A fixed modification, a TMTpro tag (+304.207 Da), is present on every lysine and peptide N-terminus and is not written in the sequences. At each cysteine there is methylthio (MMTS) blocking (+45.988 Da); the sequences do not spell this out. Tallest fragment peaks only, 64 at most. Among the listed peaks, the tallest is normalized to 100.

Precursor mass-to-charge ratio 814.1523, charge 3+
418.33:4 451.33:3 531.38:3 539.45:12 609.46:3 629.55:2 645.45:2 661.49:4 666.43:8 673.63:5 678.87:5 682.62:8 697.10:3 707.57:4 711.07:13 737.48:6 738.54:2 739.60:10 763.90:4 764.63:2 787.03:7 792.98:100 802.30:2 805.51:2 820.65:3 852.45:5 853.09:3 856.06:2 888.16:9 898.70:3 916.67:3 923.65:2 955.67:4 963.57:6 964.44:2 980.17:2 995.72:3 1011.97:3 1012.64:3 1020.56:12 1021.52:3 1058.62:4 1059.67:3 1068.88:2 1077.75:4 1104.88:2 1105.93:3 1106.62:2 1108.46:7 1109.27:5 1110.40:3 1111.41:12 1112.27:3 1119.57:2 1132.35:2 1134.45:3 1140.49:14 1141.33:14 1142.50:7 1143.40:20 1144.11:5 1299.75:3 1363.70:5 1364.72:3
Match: LINKPM(ox)VGPEAGGTK
Estimated confidence: almost certain
Alternatives: none close
Modifications: oxidation on M6; Monoisotopic mass: 2439.4341 Da; Cleavages seen: 11 of 14; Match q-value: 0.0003; Protein: STE20-like serine/threonine-protein kinase (SLK, Q9H2G2); Precursor neutral mass: 2439.435 Da
Peak labels: 711.07 (b7^2+), 539.45 (b4^2+), 1020.56 (y8), 739.60 (b8^2+), 888.16 (b11^2+), 666.43 (y4), 682.62 (y11^2+), 737.48 (y5), 963.57 (y7), 1363.70 (y11), 955.67 (y13^2+), 661.49 (b6^2+), 418.33 (b1), 1077.75 (b4), 916.67 (b12^2+), 1021.52 (y8 iso1), 531.38 (b2), 609.46 (y3), 451.33 (y1), 1364.72 (y11 iso1), 995.72 (b14^2+), 898.70 (y12^2+), 964.44 (y7 iso1), 645.45 (b3), 738.54 (y5 iso1), 1119.57 (y9)

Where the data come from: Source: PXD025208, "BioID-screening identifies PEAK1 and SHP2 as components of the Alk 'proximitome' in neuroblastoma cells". Material from Homo sapiens was analysed. Experimental condition: strain: neuroblastoma cell line expressing inducible ALK-BirA*; material: cells; extract: streptavidin pull-down of biotinylated proteins. enzyme=trypsin. The peptide ions were fragmented by CID; the mass spectrometer was Orbitrap Fusion Lumos. Fragment tolerance: 0.5 m/z.